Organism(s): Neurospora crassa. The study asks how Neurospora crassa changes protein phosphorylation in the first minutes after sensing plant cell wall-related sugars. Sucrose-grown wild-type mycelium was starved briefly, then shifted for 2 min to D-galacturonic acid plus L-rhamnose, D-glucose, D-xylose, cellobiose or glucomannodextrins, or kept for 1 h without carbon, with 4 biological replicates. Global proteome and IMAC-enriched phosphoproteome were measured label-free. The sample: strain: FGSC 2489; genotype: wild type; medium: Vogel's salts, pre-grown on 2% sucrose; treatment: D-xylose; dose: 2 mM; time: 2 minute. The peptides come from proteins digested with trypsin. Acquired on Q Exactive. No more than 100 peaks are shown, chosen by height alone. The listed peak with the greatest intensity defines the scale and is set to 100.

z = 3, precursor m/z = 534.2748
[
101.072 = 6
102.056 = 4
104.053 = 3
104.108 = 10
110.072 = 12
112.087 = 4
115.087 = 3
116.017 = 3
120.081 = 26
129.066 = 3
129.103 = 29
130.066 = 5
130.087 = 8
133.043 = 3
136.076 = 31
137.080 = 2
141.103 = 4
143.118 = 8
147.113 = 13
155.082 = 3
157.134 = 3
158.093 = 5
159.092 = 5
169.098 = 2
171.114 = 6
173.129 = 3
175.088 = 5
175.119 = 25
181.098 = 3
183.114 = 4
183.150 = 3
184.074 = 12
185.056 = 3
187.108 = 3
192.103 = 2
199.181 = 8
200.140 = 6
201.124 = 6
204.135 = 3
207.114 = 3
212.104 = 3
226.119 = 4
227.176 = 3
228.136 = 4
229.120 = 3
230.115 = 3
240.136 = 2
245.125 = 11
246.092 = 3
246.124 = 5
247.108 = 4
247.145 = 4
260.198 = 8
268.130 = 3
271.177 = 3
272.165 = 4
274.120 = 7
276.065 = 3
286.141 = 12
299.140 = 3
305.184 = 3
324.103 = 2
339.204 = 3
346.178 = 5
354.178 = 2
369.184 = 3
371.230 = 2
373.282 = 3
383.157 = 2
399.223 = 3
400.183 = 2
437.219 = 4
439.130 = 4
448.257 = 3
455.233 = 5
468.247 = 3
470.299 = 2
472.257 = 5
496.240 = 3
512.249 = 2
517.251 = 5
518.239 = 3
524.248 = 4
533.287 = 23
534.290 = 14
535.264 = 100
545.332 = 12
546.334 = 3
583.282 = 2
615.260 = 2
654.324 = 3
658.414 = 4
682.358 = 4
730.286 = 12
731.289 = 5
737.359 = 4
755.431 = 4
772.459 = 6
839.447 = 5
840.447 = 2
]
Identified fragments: 129.103 = y1-18; 130.087 = y1-17; 133.043 = imm(C(cam)); 136.076 = imm(Y); 137.080 = imm(Y) iso1; 147.113 = y1; 260.198 = y2; 286.141 = int(IGD); 373.282 = y3; 399.223 = int(IGDL); 400.183 = int(NIGD); 437.219 = b3-18; 439.130 = int(YC[Carbamidomethyl]D); 455.233 = b3; 470.299 = y4-18; 545.332 = y5; 546.334 = y5 iso1; 615.260 = b4; 658.414 = y6; 730.286 = b5; 731.289 = b5 iso1; 755.431 = y7-17; 772.459 = y7
Hits:
1. KYYC[Carbamidomethyl]DVNIGDLIK - 99%
Modified residues: carbamidomethylation on C4; Formula: C72H113N17O22S; Theoretical neutral mass: 1599.7967 Da; Error: +3.7 ppm; Intensity explained: 27%; Source protein: DNA replication licensing factor MCM5 (NCU01171, Q1K862); Species: Neurospora crassa; Precursor neutral mass: 1599.803 Da; Residues whose order the peaks leave open: K1-Y3, G9-D10